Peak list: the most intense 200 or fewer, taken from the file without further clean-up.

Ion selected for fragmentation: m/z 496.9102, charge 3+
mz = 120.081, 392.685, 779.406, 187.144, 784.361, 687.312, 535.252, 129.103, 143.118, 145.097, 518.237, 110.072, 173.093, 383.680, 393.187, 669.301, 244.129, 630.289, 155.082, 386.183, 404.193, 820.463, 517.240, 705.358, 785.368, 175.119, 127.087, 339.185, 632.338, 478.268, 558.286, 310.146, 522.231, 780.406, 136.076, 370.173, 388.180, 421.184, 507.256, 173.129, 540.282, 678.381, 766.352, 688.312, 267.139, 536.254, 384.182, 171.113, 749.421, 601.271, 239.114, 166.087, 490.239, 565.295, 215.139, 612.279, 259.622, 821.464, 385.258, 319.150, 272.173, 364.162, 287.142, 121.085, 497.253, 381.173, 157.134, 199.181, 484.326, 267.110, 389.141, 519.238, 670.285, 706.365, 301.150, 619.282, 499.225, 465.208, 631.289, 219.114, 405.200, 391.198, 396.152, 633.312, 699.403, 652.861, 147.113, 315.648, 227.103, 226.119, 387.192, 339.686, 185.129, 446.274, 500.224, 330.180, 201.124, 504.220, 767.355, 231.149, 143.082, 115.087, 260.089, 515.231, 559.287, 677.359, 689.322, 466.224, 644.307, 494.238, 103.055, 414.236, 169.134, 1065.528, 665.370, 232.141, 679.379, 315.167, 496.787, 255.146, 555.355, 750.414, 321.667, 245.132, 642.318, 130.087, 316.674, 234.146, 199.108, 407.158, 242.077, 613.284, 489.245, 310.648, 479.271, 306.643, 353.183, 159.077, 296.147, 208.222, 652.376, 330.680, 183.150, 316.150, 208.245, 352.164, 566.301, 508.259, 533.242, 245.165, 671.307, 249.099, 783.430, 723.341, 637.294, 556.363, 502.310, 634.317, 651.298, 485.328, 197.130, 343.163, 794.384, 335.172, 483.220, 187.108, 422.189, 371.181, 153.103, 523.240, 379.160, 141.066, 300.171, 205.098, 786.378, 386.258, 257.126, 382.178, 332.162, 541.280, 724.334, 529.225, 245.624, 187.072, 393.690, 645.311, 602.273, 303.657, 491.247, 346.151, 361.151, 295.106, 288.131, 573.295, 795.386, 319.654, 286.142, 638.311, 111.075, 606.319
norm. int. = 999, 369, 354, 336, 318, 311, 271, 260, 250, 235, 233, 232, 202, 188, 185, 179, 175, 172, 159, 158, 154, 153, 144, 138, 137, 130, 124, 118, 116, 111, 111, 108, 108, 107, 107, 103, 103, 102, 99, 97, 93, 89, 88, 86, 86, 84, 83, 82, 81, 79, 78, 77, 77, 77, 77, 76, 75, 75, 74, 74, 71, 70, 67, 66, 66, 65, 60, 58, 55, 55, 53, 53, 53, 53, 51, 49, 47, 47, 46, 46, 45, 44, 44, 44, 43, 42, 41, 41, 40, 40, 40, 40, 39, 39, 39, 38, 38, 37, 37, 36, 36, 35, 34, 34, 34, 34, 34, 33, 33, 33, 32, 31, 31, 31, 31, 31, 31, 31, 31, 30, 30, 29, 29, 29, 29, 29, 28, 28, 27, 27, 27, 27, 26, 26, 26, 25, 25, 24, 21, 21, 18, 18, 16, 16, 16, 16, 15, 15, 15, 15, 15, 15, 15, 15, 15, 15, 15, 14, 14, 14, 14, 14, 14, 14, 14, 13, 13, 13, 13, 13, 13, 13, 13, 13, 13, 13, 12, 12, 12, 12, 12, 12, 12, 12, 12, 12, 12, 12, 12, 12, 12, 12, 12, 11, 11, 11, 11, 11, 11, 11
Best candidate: AVKDGSFPGPEHTF (99%)
Molecular formula: C68H97N17O21 | Mass error: +2.9 ppm | Matched intensity: 44% | Backbone bonds with an ion: 8 of 13 | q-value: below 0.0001 | From protein: 3-methyl-2-oxobutanoate hydroxymethyltransferase (panB, A0AB74D7B4) | Position in protein: 258-271 | Measured neutral mass: 1487.709 Da
Explained peaks: 166.087 y1 | 404.193 y3 | 630.289 y5 | 315.648 y5(2+) | 687.312 y6 | 784.361 y7 | 392.685 y7(2+) | 466.224 y8(2+) | 171.113 b2 | 414.236 b4 | 558.286 b6 | 705.358 b7 | 353.183 b7(2+) | 386.183 y3-18 | 515.231 y4-18 | 612.279 y5-18 | 306.643 y5-18(2+) | 669.301 y6-18 | 766.352 y7-18 | 383.680 y7-18(2+) | 651.298 y12-17(2+) | 153.103 b2-18 | 199.108 b4-17(2+) | 540.282 b6-18 | 143.118 a2 | 677.359 a7 | 242.077 int(DGS-18) | 260.089 int(DGS) | 301.150 int(KDG) | 332.162 int(SFP) | 346.151 int(PEH-18) | 364.162 int(PEH) | 388.180 int(KDGS) | 407.158 int(DGSF) | 421.184 int(GPEH) | 465.208 int(PEHT) | 518.237 int(PGPEH) | 619.282 int(PGPEHT) | 110.072 immonium H | 120.081 immonium F | 111.075 immonium H 13C | 121.085 immonium F 13C | 316.150 y5(2+) 13C | 384.182 y7-18(2+) 13C | 393.187 y7(2+) 13C | 393.690 y7(2+) 13C2 | 405.200 y3 13C | 422.189 int(GPEH) 13C | 519.238 int(PGPEH) 13C | 559.287 b6 13C | 613.284 y5-18 13C | 631.289 y5 13C | 688.312 y6 13C | 706.365 b7 13C | 767.355 y7-18 13C | 785.368 y7 13C | 786.378 y7 13C2
Probably mixed in: TAAALSPFSK, charge 2, m/z 496.77; its peaks: 147.113 y1 | 173.093 b2 | 234.146 y2 | 244.129 b3 | 315.167 b4 | 478.268 y4 | 678.381 y6 | 749.421 y7 | 820.463 y8

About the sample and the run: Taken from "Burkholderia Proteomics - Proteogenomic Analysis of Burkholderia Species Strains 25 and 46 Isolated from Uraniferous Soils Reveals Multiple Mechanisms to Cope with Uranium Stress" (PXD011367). Sample: Burkholderia sp. H5.7(2011). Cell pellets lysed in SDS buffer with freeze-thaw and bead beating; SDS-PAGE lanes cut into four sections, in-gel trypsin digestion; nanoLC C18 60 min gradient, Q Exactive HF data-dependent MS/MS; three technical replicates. Recorded for this sample: strain: SRS-46; genome: SAMN08567954; material: cells; treatment: untreated (no uranium); dose: 0 µM uranium; time: 1 day; medium: 4 M medium with 0.04% yeast extract. Cleavage enzyme: trypsin.